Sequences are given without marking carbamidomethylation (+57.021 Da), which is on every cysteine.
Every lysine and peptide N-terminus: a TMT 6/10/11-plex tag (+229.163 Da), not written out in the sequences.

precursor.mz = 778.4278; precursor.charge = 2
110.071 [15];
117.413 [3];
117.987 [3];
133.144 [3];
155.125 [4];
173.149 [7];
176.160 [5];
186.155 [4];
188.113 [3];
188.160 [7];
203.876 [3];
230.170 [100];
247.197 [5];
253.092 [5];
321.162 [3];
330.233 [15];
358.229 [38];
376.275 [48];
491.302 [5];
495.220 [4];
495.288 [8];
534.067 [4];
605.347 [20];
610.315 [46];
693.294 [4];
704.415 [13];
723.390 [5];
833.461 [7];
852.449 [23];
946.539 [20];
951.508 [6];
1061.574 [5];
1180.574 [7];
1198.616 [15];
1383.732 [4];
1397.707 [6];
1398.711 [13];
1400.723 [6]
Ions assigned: y1 +K 376.275 | y2 +D 491.302 | y3 +N 605.347 | y4 +V 704.415 | y5 +E 833.461 | y6 +L 946.539 | y7 +D 1061.574 | y8 +H 1198.616 | b1 +Q 358.229 | b2 +H 495.288 | b3 +D 610.315 | b4 +L 723.390 | b5 +E 852.449 | b6 +V 951.508 | b8 +ND 1180.574 | a1 330.233 | internal-HD 253.092 | internal-HDLE 495.220 | imm. H 110.071 | intact tag 230.170
Putative peptide: QHDLEVNDK [0.99]
Modifications: only the fixed ones
Molecular formula: C61[13C]8H112N16[15N]2O22
Bonds covered: 8 of 8
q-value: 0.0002
Protein: 5'-AMP-activated protein kinase subunit beta-1 (PRKAB1, Q9Y478)
Organism: Homo sapiens
Precursor neutral mass: 1554.841 Da
Termini: one end was not made by the enzyme
Order not fixed by the main ion series: none

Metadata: The sample derives from Homo sapiens. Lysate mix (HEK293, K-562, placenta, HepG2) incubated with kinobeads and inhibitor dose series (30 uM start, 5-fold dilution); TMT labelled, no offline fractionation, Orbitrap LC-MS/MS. Sample conditions: material: lysate mix of HEK293, K-562, HepG2 cells and placenta; method: kinobeads pull-down, TMT labelled. Digest: trypsin.